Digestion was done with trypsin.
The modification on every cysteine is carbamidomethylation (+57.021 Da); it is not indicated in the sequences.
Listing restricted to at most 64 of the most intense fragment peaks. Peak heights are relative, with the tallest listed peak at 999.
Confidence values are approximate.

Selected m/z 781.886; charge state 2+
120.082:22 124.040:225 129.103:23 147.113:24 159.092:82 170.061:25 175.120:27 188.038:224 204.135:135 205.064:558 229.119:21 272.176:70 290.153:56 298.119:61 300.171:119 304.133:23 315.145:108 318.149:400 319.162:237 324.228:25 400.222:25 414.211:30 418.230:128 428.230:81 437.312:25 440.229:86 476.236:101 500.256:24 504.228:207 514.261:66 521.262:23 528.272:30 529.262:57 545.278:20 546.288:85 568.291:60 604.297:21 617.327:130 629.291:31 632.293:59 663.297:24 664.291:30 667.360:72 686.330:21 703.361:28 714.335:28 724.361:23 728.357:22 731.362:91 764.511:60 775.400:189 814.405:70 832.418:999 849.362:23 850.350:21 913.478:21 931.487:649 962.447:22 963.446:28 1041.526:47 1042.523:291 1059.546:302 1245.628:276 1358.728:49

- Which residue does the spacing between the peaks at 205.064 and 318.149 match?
  The interval measures 113.085 and matches leucine or isoleucine (L/I), residue mass 113.084.

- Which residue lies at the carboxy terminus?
  Lysine (K).

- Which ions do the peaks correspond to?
  129.103 → y(1)-H2O
147.113 → y(1)
159.092 → imm. W
204.135 → y(2)
205.064 → b(2)
272.176 → internal IW-CO
290.153 → a(3)
300.171 → internal IW
315.145 → internal WQ
318.149 → b(3)
319.162 → y(3)
400.222 → y(4)-H2O
418.230 → y(4)
428.230 → internal IWQ
440.229 → b(4)-CH4SO
476.236 → a(4)
504.228 → b(4)
529.262 → y(5)-NH3
546.288 → y(5)
568.291 → b(5)-CH4SO
604.297 → a(5)
617.327 → y(6)
632.293 → b(5)
667.360 → b(6)-CH4SO
703.361 → a(6)
714.335 → b(6)-NH3
731.362 → b(6)
775.400 → y(8)
814.405 → y(9)-H2O
832.418 → y(9)
913.478 → y(10)-H2O
931.487 → y(10)
1041.526 → y(11)-H2O
1042.523 → y(11)-NH3
1059.546 → y(11)
1245.628 → y(12)

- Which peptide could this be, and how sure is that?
  GM(ox)IWQVGGTAQVDGK
Certainty: 99%

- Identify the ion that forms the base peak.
  Identity of m/z 832.418: y(9) - the last 9 residues (GGTAQVDGK), charge 1+.

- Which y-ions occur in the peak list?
  y1, y2, y3, y4, y5, y6, y8, y9, y10, y11 and y12.